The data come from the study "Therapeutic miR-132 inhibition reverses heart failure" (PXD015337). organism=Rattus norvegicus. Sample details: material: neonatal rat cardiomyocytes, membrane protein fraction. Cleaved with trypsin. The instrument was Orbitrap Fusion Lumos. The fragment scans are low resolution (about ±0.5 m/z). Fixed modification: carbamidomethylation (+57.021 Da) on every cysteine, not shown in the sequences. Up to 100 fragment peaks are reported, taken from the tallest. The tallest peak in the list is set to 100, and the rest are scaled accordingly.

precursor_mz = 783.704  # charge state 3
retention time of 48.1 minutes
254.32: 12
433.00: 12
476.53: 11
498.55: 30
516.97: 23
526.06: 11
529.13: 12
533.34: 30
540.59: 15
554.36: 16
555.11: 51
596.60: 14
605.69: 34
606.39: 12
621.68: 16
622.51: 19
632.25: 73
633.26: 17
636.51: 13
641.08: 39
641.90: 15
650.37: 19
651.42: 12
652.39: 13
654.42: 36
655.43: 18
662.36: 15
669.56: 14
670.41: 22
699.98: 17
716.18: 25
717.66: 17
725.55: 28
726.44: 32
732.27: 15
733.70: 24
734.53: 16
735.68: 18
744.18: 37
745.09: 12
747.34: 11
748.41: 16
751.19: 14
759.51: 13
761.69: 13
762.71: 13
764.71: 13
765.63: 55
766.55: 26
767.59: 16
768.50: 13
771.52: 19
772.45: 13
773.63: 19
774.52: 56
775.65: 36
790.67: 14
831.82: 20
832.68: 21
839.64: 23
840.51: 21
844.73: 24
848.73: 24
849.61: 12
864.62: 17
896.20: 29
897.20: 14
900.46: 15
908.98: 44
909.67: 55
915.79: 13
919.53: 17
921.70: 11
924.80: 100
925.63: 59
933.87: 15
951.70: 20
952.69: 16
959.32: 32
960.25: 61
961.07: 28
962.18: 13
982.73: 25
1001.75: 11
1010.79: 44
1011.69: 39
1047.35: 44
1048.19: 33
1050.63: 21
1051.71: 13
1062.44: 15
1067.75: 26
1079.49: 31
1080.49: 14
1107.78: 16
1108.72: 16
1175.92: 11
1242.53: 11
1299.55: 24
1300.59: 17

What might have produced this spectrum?
* RGIQAQPISVGYCEQEFEHT (almost certain, 99%)

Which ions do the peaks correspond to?
b8(2+) at 433.00, b9(2+) at 476.53, b10(2+) at 526.06, y4 at 533.34, b11(2+) at 554.36, y10(2+) at 650.37, b6 at 654.42, b6 iso1 at 655.43, y5 at 662.36, y11(2+) at 699.98, b13(2+) at 716.18, b19(3+) at 744.18, b15(2+) at 844.73, y14(2+) at 848.73, b8 at 864.62, b16(2+) at 908.98, y7 at 919.53, b9 at 951.70, b17(2+) at 982.73, b18(2+) at 1047.35, b10 at 1050.63, b10 iso1 at 1051.71, y8-NH3 at 1062.44, y8 at 1079.49, y8 iso1 at 1080.49, b11 at 1107.78, y9 at 1242.53, y10 at 1299.55, y10 iso1 at 1300.59

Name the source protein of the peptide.
Beta-hexosaminidase subunit alpha (Hexa, Q641X3), residues 509 to 528.

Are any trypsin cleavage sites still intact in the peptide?
1 left uncut: after R1.

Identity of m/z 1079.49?
The signal at m/z 1079.49 is annotated y8: the last 8 residues (CEQEFEHT), charge 1+.